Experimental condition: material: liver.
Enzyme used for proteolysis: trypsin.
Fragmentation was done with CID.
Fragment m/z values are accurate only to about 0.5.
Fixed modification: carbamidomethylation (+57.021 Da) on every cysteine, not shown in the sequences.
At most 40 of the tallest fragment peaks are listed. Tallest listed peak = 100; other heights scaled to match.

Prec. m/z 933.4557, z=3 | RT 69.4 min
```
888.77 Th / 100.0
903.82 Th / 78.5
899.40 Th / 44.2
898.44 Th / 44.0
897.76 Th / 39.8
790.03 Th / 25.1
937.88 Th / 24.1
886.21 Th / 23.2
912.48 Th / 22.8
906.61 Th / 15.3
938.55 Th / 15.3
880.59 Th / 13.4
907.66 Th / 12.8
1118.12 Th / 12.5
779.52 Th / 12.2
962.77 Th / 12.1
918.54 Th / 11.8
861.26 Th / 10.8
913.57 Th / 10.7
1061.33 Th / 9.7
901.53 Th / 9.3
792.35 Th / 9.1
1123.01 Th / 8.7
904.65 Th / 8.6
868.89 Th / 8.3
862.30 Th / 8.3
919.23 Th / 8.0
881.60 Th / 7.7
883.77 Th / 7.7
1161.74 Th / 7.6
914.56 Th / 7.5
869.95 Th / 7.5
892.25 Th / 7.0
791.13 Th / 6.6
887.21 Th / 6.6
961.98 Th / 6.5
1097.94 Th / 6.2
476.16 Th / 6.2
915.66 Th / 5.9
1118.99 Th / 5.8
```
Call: TYSTINPTDGSVICQVSLAQVSDVDK via the M+1 peak - 0.35
Neutral mass: 2797.345 Da (M+1 peak)
Assignments: 476.16 -> y4, 790.03 -> y7, 791.13 -> y7 M+1, 861.26 -> y8, 868.89 -> b16^2, 912.48 -> b17^2, 1061.33 -> y10, 1118.12 -> b21^2, 1161.74 -> b22^2